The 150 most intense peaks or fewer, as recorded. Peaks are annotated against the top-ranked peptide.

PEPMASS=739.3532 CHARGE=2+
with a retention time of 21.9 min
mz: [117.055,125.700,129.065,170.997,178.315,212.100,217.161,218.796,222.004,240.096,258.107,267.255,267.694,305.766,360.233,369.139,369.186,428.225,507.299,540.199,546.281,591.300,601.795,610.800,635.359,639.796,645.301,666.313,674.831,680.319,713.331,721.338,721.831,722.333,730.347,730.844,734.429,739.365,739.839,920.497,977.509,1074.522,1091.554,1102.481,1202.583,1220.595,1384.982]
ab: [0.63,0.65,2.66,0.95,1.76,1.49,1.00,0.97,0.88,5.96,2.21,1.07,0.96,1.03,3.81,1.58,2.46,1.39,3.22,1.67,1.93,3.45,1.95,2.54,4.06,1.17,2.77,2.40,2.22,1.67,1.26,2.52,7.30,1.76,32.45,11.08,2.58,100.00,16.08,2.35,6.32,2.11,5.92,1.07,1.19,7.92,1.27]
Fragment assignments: 360.233 [y3 +GRK]; 507.299 [y4 +F]; 635.359 [y5 +Q]; 734.429 [y6 +V]; 920.497 [y8 +GE]; 977.509 [y9 +G]; 1091.554 [y10 +N]; 546.281 [y10(2+)]; 1220.595 [y11 +E]; 610.800 [y11(2+)]; 674.831 [y12(2+) +Q]; 258.107 [b2 +EQ]; 1074.522 [y10-NH3]; 1202.583 [y11-H2O]; 601.795 [y11-H2O(2+)]; 666.313 [y12-NH3(2+)]; 240.096 [b2-H2O]; 369.139 [b3-H2O]; 540.199 [b5-H2O]; 730.347 [precursor-H2O(2+)]; 730.844 [precursor-H2O(2+)+i]
Candidates:
1) EQENGGEVQFGRK (confident)
PTMs: none; Theoretical neutral mass: 1476.6957 Da; Matched intensity: 40%; Bonds covered: 9 of 12; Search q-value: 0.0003; Species: Rhodotorula toruloides

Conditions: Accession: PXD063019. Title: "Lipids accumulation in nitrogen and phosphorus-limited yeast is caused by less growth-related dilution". Organisms in this study: Yarrowia lipolytica and Rhodotorula toruloides. The sample: strain: IFO0880; material: cells; method: label-free data-dependent acquisition, Orbitrap Fusion Lumos. Enzyme: trypsin. The fragmentation method was HCD.